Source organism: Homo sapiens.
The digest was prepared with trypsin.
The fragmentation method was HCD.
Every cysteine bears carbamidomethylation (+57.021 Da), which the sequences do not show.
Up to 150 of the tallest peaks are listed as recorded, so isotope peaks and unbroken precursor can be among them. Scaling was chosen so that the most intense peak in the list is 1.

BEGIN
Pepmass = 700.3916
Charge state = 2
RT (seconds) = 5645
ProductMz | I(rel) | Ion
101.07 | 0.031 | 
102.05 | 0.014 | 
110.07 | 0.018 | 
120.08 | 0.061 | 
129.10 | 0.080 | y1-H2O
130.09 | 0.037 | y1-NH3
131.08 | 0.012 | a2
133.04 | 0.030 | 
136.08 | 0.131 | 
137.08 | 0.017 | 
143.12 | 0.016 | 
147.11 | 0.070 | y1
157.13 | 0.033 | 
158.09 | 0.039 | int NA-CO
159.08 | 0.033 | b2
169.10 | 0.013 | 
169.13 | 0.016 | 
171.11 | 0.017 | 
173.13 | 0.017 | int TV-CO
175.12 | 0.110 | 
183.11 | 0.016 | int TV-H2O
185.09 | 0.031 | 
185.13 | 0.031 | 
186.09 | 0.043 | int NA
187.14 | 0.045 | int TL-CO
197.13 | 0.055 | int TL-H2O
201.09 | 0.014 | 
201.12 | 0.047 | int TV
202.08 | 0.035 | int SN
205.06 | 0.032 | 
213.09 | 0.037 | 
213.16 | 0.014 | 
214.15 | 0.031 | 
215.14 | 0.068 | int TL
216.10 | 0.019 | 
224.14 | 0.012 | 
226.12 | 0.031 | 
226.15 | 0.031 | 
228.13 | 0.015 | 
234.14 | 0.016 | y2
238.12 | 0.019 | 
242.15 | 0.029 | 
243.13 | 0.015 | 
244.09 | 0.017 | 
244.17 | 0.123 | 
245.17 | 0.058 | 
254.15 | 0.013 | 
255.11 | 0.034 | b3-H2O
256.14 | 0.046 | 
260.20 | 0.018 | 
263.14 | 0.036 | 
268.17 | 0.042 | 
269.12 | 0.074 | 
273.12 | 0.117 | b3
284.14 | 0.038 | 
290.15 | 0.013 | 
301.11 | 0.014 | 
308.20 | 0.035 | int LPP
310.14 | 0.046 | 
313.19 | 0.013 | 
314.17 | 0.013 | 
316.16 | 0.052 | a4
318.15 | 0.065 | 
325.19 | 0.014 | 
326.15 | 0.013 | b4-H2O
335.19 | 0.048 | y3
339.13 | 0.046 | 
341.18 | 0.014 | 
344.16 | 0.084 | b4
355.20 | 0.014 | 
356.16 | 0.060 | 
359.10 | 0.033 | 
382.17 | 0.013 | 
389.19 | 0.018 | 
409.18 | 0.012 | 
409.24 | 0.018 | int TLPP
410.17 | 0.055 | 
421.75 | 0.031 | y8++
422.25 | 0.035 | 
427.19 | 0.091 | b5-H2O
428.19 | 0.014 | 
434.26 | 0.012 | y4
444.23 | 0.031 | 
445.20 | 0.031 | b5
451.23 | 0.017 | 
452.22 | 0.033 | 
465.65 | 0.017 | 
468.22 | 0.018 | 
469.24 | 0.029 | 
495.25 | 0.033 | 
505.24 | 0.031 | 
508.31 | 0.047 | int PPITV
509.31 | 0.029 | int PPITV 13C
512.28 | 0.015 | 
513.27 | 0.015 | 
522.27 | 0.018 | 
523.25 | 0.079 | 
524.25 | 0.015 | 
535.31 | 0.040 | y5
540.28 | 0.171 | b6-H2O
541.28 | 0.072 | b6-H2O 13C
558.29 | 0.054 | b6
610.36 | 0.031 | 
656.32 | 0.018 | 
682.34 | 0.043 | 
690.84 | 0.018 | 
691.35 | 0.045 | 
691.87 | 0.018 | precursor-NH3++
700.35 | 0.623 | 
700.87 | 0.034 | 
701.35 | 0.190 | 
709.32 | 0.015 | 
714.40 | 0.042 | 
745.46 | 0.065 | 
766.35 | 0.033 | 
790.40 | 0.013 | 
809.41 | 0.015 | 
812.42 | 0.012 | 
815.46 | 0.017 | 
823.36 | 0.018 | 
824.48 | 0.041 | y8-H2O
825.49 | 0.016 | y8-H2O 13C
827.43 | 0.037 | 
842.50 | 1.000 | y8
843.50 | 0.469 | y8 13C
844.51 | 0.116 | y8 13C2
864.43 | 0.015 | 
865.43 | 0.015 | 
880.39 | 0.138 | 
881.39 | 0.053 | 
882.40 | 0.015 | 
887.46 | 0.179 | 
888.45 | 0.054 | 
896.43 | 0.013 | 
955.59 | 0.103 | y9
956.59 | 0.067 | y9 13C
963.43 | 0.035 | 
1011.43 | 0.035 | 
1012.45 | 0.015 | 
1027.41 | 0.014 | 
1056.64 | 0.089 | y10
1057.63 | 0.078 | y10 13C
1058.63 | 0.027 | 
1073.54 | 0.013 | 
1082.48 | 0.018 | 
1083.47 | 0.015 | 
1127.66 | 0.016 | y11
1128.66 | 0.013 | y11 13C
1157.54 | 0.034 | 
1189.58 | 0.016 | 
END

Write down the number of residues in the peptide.
A total of 14 residues.

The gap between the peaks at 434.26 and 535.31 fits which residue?
Between the peaks lies a gap of 101.05, matching threonine (T), for which the residue mass is 101.05.

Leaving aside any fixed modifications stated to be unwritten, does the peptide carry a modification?
No.

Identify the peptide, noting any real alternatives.
ASNATLPPITVTSK
Posterior probability: 99%
Alternative assignments: none found

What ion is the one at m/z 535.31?
What appears at m/z 535.31 is y5, namely the last 5 residues (TVTSK), charge 1+.

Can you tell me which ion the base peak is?
m/z 842.50: y8, the last 8 residues (PPITVTSK), charge 1+.

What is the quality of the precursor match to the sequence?
The calculated m/z equals 700.3932; accordingly, the error equals -2.3 ppm.

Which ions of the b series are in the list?
b2, b3, b4, b5 and b6.